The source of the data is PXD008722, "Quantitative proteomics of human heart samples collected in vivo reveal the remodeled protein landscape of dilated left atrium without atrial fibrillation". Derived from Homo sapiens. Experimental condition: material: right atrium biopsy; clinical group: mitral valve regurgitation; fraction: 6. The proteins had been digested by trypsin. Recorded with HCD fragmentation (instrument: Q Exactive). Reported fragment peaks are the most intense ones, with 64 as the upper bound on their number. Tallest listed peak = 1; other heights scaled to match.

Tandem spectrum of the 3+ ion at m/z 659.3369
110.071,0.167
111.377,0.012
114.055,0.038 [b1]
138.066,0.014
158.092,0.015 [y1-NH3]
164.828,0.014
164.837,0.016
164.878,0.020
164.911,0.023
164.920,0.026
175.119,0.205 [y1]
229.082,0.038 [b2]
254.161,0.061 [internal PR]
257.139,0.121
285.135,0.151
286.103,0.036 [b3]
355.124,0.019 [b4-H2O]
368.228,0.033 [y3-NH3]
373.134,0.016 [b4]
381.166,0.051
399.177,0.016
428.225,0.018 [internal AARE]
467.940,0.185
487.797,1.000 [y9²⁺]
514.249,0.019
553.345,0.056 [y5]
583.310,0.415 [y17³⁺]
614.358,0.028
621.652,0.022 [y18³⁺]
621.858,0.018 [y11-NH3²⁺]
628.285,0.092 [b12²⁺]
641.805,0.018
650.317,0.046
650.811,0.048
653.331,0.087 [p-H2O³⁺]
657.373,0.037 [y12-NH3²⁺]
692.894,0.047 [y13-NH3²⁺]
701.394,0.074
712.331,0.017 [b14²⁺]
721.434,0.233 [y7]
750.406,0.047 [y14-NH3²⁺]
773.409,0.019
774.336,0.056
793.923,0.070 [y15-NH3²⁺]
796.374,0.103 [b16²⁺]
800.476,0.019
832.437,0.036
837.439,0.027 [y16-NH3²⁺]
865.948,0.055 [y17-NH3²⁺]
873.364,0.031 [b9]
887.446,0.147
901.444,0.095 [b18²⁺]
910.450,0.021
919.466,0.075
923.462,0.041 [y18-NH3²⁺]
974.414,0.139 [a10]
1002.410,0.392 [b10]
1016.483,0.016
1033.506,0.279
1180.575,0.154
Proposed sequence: (ac)-ADGSSDAAREPRPAPAPIR (confidence 0.99)
Mods: acetylation on the N-terminus | Formula: C82H134N28O29 | Monoisotopic mass: 1974.9872 Da | Precursor mass error: +0.9 ppm | Cleavages seen: 10 of 18 | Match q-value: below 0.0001 | From protein: Troponin I, cardiac muscle (TNNI3, P19429) | Protein positions: 2-20 | Organism: Homo sapiens | Stretches of unproven order: S5-R9, P11-R12, P13-A14, P15-A16, P17-I18